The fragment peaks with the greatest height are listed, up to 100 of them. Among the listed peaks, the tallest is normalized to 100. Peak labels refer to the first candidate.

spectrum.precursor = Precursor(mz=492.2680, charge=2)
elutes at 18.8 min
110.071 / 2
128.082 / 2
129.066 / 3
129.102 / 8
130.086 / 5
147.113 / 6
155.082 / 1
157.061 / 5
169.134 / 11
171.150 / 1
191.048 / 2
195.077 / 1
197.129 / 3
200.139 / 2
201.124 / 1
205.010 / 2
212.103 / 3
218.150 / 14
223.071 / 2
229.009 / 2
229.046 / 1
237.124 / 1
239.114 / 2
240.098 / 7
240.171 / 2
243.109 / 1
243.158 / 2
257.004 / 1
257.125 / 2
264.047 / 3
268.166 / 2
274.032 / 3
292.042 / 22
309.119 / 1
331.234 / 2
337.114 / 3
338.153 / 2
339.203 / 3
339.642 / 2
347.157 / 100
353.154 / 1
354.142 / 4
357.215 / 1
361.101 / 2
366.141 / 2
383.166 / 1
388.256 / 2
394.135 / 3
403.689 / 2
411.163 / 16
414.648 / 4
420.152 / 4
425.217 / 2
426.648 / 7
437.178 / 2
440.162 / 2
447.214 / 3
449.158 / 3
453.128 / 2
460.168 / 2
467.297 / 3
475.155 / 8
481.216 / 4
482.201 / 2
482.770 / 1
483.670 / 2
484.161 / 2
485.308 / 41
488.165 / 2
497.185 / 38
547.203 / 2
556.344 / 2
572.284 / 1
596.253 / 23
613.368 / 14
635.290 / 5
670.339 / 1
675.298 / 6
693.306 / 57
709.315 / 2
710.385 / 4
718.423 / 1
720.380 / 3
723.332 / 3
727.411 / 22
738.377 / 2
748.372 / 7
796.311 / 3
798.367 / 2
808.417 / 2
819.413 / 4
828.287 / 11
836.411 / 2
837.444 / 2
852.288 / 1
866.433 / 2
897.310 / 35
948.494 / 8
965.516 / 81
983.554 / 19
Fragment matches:
y1+ +K: 147.113
y2+ +A: 218.150
y3+ +I: 331.234
y4+ +G: 388.256
y5+ +P: 485.308
y5++: 243.158
y6+ +A: 556.344
y7+ +G: 613.368
y8+ +N: 727.411
b2+ +QQ: 257.125
y1-H2O+: 129.102
y1-NH3+: 130.086
y2-H2O+: 200.139
y2-NH3+: 201.124
y8-NH3+: 710.385
b2-H2O+: 239.114
b2-NH3+: 240.098
b3-H2O+: 353.154
b3-NH3+: 354.142
b4-NH3+: 411.163
b5-H2O+: 481.216
b5-NH3+: 482.201
b7-H2O+: 635.290
b8-H2O+: 748.372
b9-H2O+: 819.413
internal NGA: 243.109
internal PGI: 268.166
internal APGI: 339.203
Peptide candidates:
- QQNGAPGIAK [99%]
Mods: none; Formula: C41H70N14O14; Error: +1.9 ppm; Explained intensity: 25%; Bond coverage: 8 of 9; From protein: Very long chain fatty acid elongase 1 (ELOVL1, Q9BW60); Position in protein: 266-275; Residues the ladder does not order: none

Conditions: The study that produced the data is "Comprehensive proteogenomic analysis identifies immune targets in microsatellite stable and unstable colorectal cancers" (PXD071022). The biological material was derived from Homo sapiens. Experimental condition: material: primary tumor tissue (colon); clinical group: colorectal adenocarcinoma; extract: HLA class I peptides (W6/32 immunoprecipitation). Enzyme: none (no digestion step). Instrument = Orbitrap Ascend.